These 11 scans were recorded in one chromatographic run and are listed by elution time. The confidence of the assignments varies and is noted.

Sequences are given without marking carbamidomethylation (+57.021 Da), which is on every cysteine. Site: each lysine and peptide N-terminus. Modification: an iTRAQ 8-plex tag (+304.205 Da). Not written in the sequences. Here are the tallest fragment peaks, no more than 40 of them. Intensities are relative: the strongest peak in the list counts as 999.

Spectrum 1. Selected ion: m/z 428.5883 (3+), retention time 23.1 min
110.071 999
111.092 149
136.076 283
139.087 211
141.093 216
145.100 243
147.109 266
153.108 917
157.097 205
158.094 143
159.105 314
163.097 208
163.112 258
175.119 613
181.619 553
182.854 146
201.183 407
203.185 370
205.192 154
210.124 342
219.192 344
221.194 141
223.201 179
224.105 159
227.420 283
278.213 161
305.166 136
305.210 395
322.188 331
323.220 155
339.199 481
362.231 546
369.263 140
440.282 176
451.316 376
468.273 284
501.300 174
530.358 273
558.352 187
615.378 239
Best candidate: unidentified

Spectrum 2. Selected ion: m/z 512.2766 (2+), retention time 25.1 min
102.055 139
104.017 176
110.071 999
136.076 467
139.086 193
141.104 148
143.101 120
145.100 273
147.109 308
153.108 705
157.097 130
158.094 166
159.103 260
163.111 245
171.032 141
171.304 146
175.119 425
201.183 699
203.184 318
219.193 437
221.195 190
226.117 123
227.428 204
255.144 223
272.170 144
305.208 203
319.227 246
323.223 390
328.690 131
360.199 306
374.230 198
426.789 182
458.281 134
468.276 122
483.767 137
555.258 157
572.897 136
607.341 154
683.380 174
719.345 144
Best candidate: not identified

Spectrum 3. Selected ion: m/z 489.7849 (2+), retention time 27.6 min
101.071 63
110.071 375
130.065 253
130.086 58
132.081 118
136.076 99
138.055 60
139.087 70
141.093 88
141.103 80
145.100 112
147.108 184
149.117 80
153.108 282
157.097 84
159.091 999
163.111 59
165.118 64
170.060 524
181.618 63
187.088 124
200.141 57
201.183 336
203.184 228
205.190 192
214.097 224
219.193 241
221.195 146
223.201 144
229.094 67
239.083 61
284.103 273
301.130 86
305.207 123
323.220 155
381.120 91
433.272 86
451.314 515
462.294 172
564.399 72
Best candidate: no reliable match

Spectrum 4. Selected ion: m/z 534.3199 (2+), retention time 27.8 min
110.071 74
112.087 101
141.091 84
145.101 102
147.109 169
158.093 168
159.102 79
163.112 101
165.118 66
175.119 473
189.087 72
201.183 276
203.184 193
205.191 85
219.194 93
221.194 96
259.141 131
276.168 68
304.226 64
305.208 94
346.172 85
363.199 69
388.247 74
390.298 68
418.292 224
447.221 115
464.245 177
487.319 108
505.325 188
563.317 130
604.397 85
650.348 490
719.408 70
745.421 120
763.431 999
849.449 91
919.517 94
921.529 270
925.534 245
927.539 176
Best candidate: LSVTSTR, probable
Mass error: -3.4 ppm
Interpreted peaks: y1 = 175.119; y2 = 276.168; y3 = 363.199; y4 = 464.245; y5 = 563.317; y6 = 650.348; b1 = 418.292; b2 = 505.325; b3 = 604.397; y1-NH3 = 158.093; y2-NH3 = 259.141; y3-NH3 = 346.172; y4-NH3 = 447.221; b2-H2O = 487.319; a1 = 390.298; imm(R-NH3) = 112.087

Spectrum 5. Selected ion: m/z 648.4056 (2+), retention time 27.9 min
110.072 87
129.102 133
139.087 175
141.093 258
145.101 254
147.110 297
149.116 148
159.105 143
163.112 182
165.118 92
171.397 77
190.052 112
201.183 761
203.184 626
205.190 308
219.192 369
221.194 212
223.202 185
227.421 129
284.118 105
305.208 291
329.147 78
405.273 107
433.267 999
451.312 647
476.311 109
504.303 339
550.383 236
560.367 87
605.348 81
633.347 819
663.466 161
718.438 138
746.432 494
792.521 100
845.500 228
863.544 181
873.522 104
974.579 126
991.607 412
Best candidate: GAAELVK, outside chance; alternatively GAALEVK, outside chance
The peaks leave doubt about the order of one residue pair.
Interpreted peaks (first sequence): y1 = 451.312; y2 = 550.383; y3 = 663.466; y4 = 792.521; y5 = 863.544; b2 = 433.267; b3 = 504.303; b4 = 633.347; b5 = 746.432; b6 = 845.500; a2 = 405.273; a3 = 476.311; a4 = 605.348; a5 = 718.438; whole tag = 305.208

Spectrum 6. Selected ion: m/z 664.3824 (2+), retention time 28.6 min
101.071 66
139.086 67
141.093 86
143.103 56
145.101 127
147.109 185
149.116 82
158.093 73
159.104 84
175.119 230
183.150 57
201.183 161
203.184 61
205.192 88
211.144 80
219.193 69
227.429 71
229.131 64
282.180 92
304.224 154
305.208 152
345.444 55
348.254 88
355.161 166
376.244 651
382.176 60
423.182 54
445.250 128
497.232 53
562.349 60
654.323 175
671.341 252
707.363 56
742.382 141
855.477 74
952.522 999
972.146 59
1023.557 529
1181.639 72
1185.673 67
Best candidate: APLAPEQAAR, probable
Mass error: -4.5 ppm
Interpreted peaks: y1 = 175.119; y4 = 445.250; y6 = 671.341; y7 = 742.382; y8 = 855.477; y9 = 952.522; b1 = 376.244; y1-NH3 = 158.093; y2-NH3 = 229.131; y6-NH3 = 654.323; a1 = 348.254; PL-CO internal = 183.150; PL internal = 211.144; PLA internal = 282.180; PEQ internal = 355.161; PEQAA internal = 497.232; imm(Q) = 101.071

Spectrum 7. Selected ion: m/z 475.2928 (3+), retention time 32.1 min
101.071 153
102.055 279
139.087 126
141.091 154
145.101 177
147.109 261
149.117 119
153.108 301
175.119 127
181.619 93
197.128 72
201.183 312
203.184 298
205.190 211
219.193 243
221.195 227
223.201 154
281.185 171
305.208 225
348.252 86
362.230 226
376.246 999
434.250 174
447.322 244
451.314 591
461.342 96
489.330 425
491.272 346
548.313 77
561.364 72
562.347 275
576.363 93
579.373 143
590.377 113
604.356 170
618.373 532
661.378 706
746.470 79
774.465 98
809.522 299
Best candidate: EGLGLAQK, secure
Mass error: -6.3 ppm
Interpreted peaks: y1 = 451.314; y2 = 579.373; b1 = 434.250; b2 = 491.272; b3 = 604.356; b4 = 661.378; b5 = 774.465; y2-H2O = 561.364; y2-NH3 = 562.347; y4-NH3 = 746.470; a3 = 576.363; imm(Q) = 101.071; imm(E) = 102.055; whole tag = 305.208

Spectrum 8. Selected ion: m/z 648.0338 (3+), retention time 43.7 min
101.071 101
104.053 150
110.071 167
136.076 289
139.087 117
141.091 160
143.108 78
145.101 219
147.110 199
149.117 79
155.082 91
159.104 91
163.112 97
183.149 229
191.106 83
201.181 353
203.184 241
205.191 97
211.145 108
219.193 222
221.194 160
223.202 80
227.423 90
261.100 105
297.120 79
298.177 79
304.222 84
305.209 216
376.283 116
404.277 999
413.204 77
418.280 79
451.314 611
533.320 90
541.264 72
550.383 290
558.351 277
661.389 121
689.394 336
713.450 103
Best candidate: VPGMPLSDQYVK, probable
Mass error: -3.0 ppm
Interpreted peaks: y1 = 451.314; y2 = 550.383; y3 = 713.450; b1 = 404.277; b3 = 558.351; b4 = 689.394; a1 = 376.283; PG internal = 155.082; imm(Q) = 101.071; imm(M) = 104.053; imm(Y) = 136.076; whole tag = 305.209

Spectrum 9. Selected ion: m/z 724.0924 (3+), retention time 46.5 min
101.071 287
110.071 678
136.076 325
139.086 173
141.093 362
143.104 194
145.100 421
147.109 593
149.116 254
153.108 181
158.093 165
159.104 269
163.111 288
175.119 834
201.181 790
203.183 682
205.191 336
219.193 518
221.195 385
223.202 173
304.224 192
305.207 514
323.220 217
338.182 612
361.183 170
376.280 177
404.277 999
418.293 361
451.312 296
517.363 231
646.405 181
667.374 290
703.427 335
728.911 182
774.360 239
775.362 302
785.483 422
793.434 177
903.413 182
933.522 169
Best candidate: LKEQYDAELLALR, favoured
Interpreted peaks: y1 = 175.119; y7 = 785.483; b1 = 418.293; b7++ = 728.911; b8++ = 793.434; y1-NH3 = 158.093; b11-NH3++ = 933.522; imm(Q) = 101.071; imm(Y) = 136.076

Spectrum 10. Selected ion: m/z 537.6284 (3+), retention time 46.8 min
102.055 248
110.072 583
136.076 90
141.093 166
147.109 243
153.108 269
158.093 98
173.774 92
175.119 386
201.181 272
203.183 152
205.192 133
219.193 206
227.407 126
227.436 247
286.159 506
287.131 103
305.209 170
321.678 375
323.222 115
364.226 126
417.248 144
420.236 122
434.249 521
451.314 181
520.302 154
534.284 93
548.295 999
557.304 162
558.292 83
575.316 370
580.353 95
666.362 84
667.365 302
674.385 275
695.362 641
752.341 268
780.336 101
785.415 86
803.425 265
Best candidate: ENFLEVGTLER, secure
Mass error: +0.9 ppm
Interpreted peaks: y1 = 175.119; y3 = 417.248; y5 = 575.316; y6 = 674.385; y7 = 803.425; b1 = 434.249; b2 = 548.295; b3 = 695.362; y1-NH3 = 158.093; y2-NH3 = 287.131; y5-H2O = 557.304; y5-NH3 = 558.292; y7-H2O = 785.415; a2 = 520.302; a3 = 667.365; imm(E) = 102.055

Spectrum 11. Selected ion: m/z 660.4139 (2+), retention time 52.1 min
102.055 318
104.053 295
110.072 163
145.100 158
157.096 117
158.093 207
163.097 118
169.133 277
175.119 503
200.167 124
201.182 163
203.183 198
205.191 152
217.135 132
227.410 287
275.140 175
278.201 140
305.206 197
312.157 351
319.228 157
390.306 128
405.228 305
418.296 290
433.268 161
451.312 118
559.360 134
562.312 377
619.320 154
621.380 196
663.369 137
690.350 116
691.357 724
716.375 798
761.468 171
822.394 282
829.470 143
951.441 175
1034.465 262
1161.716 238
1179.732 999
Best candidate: no confident match
Seems to contain ions of: GAEEMETVIPVDVMR (3+), giving y1 = 175.119; y3 = 405.228; b2 = 433.268; b3 = 562.312; y5 = 619.320; b4 = 691.357; y6 = 716.375; b5 = 822.394; b6 = 951.441

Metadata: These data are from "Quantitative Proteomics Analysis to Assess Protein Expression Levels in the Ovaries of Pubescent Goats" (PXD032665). Sample from Capra hircus. Ovarian proteins extracted, trypsin digested, iTRAQ labelled and pooled; Easy-nLC 1200 C18 nano-LC (60 min gradient) coupled to Orbitrap Exploris 480, nano-ESI positive, data-dependent acquisition with HCD. Sample conditions: strain: Anhui white goat; material: ovary; itraq mix: prepubertal and pubertal ovaries. Proteins were digested with trypsin.